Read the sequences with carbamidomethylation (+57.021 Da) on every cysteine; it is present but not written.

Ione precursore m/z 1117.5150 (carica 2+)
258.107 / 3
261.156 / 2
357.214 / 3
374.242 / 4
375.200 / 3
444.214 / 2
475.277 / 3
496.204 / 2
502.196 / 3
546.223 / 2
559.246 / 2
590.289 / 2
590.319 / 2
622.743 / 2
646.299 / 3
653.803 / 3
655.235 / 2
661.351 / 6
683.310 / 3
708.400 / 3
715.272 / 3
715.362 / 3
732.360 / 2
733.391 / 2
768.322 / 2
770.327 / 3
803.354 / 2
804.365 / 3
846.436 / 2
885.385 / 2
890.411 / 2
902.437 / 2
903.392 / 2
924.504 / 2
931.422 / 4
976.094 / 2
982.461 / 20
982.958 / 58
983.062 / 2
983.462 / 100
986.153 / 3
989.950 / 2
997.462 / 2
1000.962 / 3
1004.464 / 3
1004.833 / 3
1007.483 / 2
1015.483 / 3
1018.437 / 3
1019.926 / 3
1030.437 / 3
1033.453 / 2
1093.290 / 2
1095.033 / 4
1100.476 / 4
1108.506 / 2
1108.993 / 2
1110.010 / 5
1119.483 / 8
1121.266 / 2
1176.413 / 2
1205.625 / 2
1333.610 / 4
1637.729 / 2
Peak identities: [(261.156, "y(2)"), (374.242, "y(3)"), (590.319, "y(5)"), (661.351, "y(6)"), (846.436, "y(8)"), (803.354, "b(8)"), (902.437, "b(9)"), (357.214, "y(3)-NH3"), (715.362, "y(7)-NH3"), (885.385, "b(9)-NH3"), (1108.506, "parent-H2O 2+"), (1108.993, "parent-NH3 2+")]
Candidate peptides:
- QVSTDNSAVNNEENAADTLNK | 90%
Error: +2.7 ppm | Matched intensity: 10% | Cleavages seen: 7 of 20 | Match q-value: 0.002 | Taxon: Acetivibrio thermocellus | Precursor neutral mass: 2233.015 Da | Order taken from the database: Q1-A8, N10-E13, N14-A15, D17-T18, N20-K21

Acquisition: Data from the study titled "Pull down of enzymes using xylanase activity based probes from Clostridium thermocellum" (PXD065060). Sampled organism(s): Acetivibrio thermocellus DSM 2360. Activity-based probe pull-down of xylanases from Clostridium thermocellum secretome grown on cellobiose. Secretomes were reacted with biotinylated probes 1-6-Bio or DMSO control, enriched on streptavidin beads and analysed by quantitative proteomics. Digestion of the proteins employed trypsin. Note that the instrument was timsTOF HT.